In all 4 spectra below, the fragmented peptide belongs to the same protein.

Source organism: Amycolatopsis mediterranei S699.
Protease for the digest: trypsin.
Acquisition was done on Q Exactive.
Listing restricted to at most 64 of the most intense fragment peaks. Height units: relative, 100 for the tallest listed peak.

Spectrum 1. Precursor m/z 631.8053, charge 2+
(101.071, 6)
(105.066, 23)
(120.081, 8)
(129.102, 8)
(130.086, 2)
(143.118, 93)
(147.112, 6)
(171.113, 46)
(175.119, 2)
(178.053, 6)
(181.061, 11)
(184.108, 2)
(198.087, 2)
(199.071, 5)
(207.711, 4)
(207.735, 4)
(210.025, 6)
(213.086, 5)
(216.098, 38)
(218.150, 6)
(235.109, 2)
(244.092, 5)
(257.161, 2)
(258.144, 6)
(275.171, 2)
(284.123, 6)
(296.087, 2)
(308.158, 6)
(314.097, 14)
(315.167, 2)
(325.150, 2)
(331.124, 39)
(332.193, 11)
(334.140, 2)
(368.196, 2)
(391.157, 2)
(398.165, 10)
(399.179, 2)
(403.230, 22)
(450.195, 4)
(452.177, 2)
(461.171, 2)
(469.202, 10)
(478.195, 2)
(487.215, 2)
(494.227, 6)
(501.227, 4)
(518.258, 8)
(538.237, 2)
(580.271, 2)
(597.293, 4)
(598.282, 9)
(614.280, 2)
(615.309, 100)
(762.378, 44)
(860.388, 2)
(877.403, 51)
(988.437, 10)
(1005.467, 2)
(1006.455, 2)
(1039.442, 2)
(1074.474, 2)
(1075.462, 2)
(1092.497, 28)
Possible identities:
* AVSQDFPDANAK, probability 0.99
Peak assignments: Q immonium = 101.071, F immonium = 120.081, y1-H2O = 129.102, y1-NH3 = 130.086, a2 = 143.118, y1 = 147.112, b2 = 171.113, int(SQ-H2O) = 198.087, int(PD) = 213.086, int(SQ) = 216.098, y2 = 218.150, int(QD) = 244.092, b3 = 258.144, int(PDA) = 284.123, y6 2+ = 308.158, y3-NH3 = 315.167, int(SQD) = 331.124, y3 = 332.193, b4-H2O = 368.196, int(PDAN) = 398.165, y4 = 403.230, int(PDANA) = 469.202, int(SQDF) = 478.195, y9-H2O 2+ = 494.227, b5 = 501.227, y5 = 518.258, y10-NH3 2+ = 538.237, y6-H2O = 597.293, y6-NH3 = 598.282, y6 = 615.309, y7 = 762.378, y8 = 877.403, y9-NH3 = 988.437, y9 = 1005.467, y10-NH3 = 1075.462, y10 = 1092.497

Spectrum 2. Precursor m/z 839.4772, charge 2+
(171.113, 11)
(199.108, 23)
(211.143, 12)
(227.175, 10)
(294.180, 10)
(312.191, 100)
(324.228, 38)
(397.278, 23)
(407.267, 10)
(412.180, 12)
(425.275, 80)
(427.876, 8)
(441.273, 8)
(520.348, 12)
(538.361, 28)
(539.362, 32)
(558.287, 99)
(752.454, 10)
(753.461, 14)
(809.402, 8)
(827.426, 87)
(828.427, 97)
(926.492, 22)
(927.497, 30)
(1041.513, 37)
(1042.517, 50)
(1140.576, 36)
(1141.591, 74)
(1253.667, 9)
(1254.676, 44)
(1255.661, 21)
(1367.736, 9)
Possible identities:
* TPLLLVDVPATPGAADK, probability 0.99
Peak assignments: a2 = 171.113, b2 = 199.108, int(PL) = 211.143, int(LL) = 227.175, b3-H2O = 294.180, b3 = 312.191, int(PLL) = 324.228, a4 = 397.278, b4-H2O = 407.267, int(PGAAD) = 412.180, b4 = 425.275, int(LLVD) = 441.273, b5-H2O = 520.348, b5 = 538.361, y6 = 558.287, b7 = 752.454, y9-H2O = 809.402, y9 = 827.426, y10 = 926.492, y11 = 1041.513, y12 = 1140.576, y13 = 1253.667

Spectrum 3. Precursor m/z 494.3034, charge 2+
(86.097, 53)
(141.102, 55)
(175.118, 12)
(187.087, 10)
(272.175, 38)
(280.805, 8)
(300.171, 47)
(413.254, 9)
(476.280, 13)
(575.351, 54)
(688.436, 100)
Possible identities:
* LWLVTSLR, probability 0.99
Peak assignments: L/I immonium = 86.097, y1 = 175.118, a2 = 272.175, b2 = 300.171, b3 = 413.254, y4 = 476.280, y5 = 575.351, y6 = 688.436

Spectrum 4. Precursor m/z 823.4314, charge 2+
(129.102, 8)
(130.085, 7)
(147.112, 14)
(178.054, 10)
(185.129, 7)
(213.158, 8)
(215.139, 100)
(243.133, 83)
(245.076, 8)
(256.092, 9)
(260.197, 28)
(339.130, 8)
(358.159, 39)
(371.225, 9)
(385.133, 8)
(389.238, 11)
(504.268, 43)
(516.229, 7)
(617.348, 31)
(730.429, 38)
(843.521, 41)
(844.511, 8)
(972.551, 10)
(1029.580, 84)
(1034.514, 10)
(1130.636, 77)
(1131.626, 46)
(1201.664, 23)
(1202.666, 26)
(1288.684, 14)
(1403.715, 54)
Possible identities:
* LEDSATGELLLDELK, probability 0.99
Peak assignments: y1-H2O = 129.102, y1-NH3 = 130.085, y1 = 147.112, a2 = 215.139, b2 = 243.133, int(ED) = 245.076, y2 = 260.197, b3 = 358.159, y3-H2O = 371.225, y3 = 389.238, y4 = 504.268, b5 = 516.229, y5 = 617.348, y6 = 730.429, y7 = 843.521, y8 = 972.551, y9 = 1029.580, y10 = 1130.636, y11 = 1201.664, y11 iso1 = 1202.666, y12 = 1288.684, y13 = 1403.715

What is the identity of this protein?
M20/M25/M40 family peptidase (RAM_47260, A0A9R0P7Z8).

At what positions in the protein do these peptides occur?
TPLLLVDVPATPGAADK (75-91), LWLVTSLR (202-209), LEDSATGELLLDELK (248-262), AVSQDFPDANAK (275-286).

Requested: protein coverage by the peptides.
In residues: 52 of 472, or 11%.